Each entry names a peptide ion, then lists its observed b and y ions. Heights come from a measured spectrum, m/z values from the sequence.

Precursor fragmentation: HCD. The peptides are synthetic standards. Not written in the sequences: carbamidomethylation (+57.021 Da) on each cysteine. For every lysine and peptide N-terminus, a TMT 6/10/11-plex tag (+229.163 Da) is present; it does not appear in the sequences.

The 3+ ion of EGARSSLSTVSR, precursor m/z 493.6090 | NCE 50
175.119 ... 100 y1+
262.151 ... 18 y2+
322.190 ... 12 b4++
359.213 ... 24 b1+
361.219 ... 11 y3+
365.706 ... 3 b5++
409.222 ... 10 b6++
416.234 ... 37 b2+
462.267 ... 13 y4+
465.764 ... 4 b7++
487.271 ... 33 b3+
509.280 ... 8 b8++
549.299 ... 36 y5+
559.804 ... 3 b9++
662.383 ... 10 y6+
749.415 ... 10 y7+
836.447 ... 15 y8+

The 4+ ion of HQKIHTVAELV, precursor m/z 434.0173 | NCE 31
118.086 ... 55 y1+
184.118 ... 1 b1++
231.170 ... 7 y2+
284.853 ... 2 b3+++
322.548 ... 1 b4+++
367.229 ... 7 b1+
368.234 ... 32 b5+++
401.917 ... 68 b6+++
426.776 ... 16 b3++
434.940 ... 50 b7+++
458.619 ... 100 b8+++
483.318 ... 36 b4++
495.288 ... 3 b2+
501.633 ... 88 b9+++
539.328 ... 8 b10+++
551.848 ... 39 b5++
602.372 ... 26 b6++
651.906 ... 19 b7++
687.424 ... 33 b8++
751.946 ... 69 b9++
965.630 ... 1 b4+

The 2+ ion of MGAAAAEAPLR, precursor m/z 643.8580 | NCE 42
175.119 ... 100 y1+
288.203 ... 4 y2+
361.211 ... 25 b1+
385.256 ... 23 y3+
418.232 ... 20 b2+
456.293 ... 63 y4+
489.269 ... 26 b3+
560.306 ... 33 b4+
585.336 ... 2 y5+
631.344 ... 41 b5+
656.373 ... 3 y6+
702.381 ... 27 b6+
727.410 ... 4 y7+
798.447 ... 4 y8+
831.423 ... 26 b7+
869.484 ... 2 y9+
902.460 ... 9 b8+
926.505 ... 12 y10+

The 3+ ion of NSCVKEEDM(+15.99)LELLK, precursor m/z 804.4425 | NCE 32
344.213 ... 11 b1+
376.276 ... 39 y1+
431.245 ... 4 b2+
489.360 ... 22 y2+
524.305 ... 10 b5++
588.826 ... 14 b6++
591.276 ... 4 b3+
602.444 ... 22 y3+
653.347 ... 22 b7++
690.344 ... 5 b4+
710.861 ... 100 b8++
731.486 ... 14 y4+
840.920 ... 7 b10++
844.570 ... 11 y5+
861.492 ... 3 y10++
905.442 ... 16 b11++
961.984 ... 9 b12++
991.606 ... 11 y6+
1018.526 ... 8 b13++
1106.633 ... 3 y7+
1235.675 ... 2 y8+

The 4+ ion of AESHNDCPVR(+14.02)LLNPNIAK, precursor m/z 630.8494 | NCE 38
301.207 ... 4 b1+
327.674 ... 19 b4++
376.276 ... 45 y1+
384.696 ... 20 b5++
386.250 ... 9 y5++
430.250 ... 16 b2+
442.209 ... 39 b6++
447.313 ... 100 y2+
470.565 ... 10 b10+++
517.282 ... 22 b3+
522.224 ... 11 b7++
545.954 ... 7 b12+++
560.397 ... 31 y3+
583.968 ... 31 b13+++
616.319 ... 3 b14+++
620.285 ... 2 b9++
641.414 ... 1 y9++
654.341 ... 11 b4+
674.440 ... 11 y4+
690.948 ... 1 y10++
705.343 ... 4 b10++
739.474 ... 14 y11++
761.885 ... 5 b11++
768.384 ... 1 b5+
771.493 ... 9 y5+
818.427 ... 10 b12++
819.490 ... 8 y12++
875.449 ... 41 b13++
883.411 ... 7 b6+
885.536 ... 1 y6+
923.975 ... 1 b14++
934.025 ... 4 y14++
980.997 ... 10 b15++
1043.441 ... 1 b7+

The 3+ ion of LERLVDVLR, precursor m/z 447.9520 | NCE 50
175.119 ... 100 y1+
288.203 ... 12 y2+
314.703 ... 35 b3++
343.254 ... 40 b1+
371.245 ... 7 b4++
387.271 ... 39 y3+
420.779 ... 5 b5++
472.297 ... 34 b2+
478.292 ... 20 b6++
502.298 ... 16 y4+
584.369 ... 6 b8++
601.367 ... 9 y5+
628.398 ... 2 b3+
714.451 ... 6 y6+
955.577 ... 1 b6+

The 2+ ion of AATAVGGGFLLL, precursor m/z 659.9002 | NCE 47
132.102 ... 2 y1+
245.186 ... 7 y2+
301.207 ... 18 b1+
372.244 ... 22 b2+
473.292 ... 41 b3+
544.329 ... 100 b4+
643.398 ... 40 b5+
700.419 ... 15 b6+
757.441 ... 28 b7+
814.462 ... 72 b8+
961.530 ... 8 b9+

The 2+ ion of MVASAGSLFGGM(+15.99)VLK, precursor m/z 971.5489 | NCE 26
361.211 ... 53 b1+
376.276 ... 100 y1+
460.279 ... 73 b2+
489.360 ... 44 y2+
531.316 ... 65 b3+
588.428 ... 16 y3+
618.348 ... 44 b4+
689.385 ... 61 b5+
735.464 ... 7 y4+
746.407 ... 24 b6+
792.485 ... 15 y5+
833.439 ... 38 b7+
849.507 ... 53 y6+
946.523 ... 61 b8+
996.575 ... 56 y7+
1093.591 ... 54 b9+
1109.659 ... 18 y8+
1150.613 ... 15 b10+
1196.691 ... 16 y9+
1207.634 ... 8 b11+
1253.713 ... 50 y10+
1324.750 ... 18 y11+
1411.782 ... 33 y12+
1453.738 ... 17 b13+
1482.819 ... 33 y13+
1566.822 ... 32 b14+
1581.887 ... 19 y14+

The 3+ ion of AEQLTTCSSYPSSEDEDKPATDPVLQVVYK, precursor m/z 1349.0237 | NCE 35
301.207 ... 11 b1+
376.276 ... 44 y1+
430.250 ... 24 b2+
539.339 ... 55 y2+
558.308 ... 41 b3+
638.407 ... 36 y3+
671.393 ... 33 b4+
737.476 ... 24 y4+
772.440 ... 26 b5+
865.534 ... 19 y5+
873.488 ... 13 b6+
958.585 ... 74 y13++
978.619 ... 20 y6+
1016.098 ... 6 y14++
1033.519 ... 14 b7+
1080.620 ... 17 y15++
1120.551 ... 17 b8+
1174.740 ... 100 y8+
1207.583 ... 18 b9+
1244.083 ... 40 b18++
1289.767 ... 13 y9+
1292.610 ... 7 b19++
1328.128 ... 6 b20++
1338.213 ... 26 y20++
1370.646 ... 30 b10+
1390.814 ... 6 y10+
1436.166 ... 36 b22++
1558.904 ... 22 y12+

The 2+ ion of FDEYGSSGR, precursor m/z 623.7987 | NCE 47
175.119 ... 73 y1+
232.140 ... 18 y2+
319.172 ... 14 y3+
377.239 ... 26 b1+
406.204 ... 10 y4+
463.226 ... 20 y5+
492.266 ... 100 b2+
621.308 ... 89 b3+
626.289 ... 39 y6+
755.332 ... 43 y7+
784.371 ... 18 b4+
841.393 ... 18 b5+
870.359 ... 9 y8+
928.425 ... 4 b6+

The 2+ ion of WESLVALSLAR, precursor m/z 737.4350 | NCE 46
175.119 ... 100 y1+
246.156 ... 12 y2+
359.240 ... 9 y3+
416.250 ... 28 b1+
446.272 ... 11 y4+
545.292 ... 38 b2+
559.356 ... 7 y5+
630.393 ... 10 y6+
632.324 ... 64 b3+
729.462 ... 8 y7+
745.408 ... 89 b4+
842.546 ... 5 y8+
844.477 ... 55 b5+
915.514 ... 42 b6+
929.578 ... 18 y9+
1028.598 ... 5 b7+
1058.620 ... 12 y10+
1115.630 ... 2 b8+
1299.751 ... 6 b10+

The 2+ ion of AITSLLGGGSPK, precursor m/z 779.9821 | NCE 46
301.207 ... 100 b1+
376.276 ... 17 y1+
414.291 ... 43 b2+
473.328 ... 63 y2+
515.339 ... 37 b3+
560.361 ... 6 y3+
602.371 ... 56 b4+
617.382 ... 6 y4+
674.403 ... 7 y5+
715.455 ... 22 b5+
731.425 ... 17 y6+
828.539 ... 8 b6+
844.509 ... 8 y7+
885.561 ... 5 b7+
942.582 ... 4 b8+
957.593 ... 2 y8+
999.604 ... 2 b9+
1044.625 ... 2 y9+
1086.636 ... 1 b10+
1145.673 ... 1 y10+

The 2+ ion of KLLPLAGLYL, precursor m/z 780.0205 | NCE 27
295.165 ... 14 y2+
512.370 ... 8 b5++
536.308 ... 1 y5+
547.889 ... 16 b6++
576.399 ... 36 b7++
587.428 ... 1 b1+
632.941 ... 100 b8++
714.473 ... 54 b9++
746.445 ... 6 y7+
813.596 ... 8 b3+
1023.733 ... 2 b5+
1094.770 ... 2 b6+
1151.792 ... 2 b7+
1264.876 ... 4 b8+

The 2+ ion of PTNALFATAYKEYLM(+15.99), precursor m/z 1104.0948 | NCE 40
166.053 ... 4 y1+
279.137 ... 6 y2+
327.223 ... 5 b1+
428.271 ... 29 b2+
542.314 ... 83 b3+
613.351 ... 100 b4+
726.435 ... 85 b5+
818.977 ... 30 b11++
873.503 ... 53 b6+
883.498 ... 39 b12++
944.540 ... 31 b7+
965.030 ... 13 b13++
1045.588 ... 24 b8+
1116.625 ... 11 b9+
1279.688 ... 12 b10+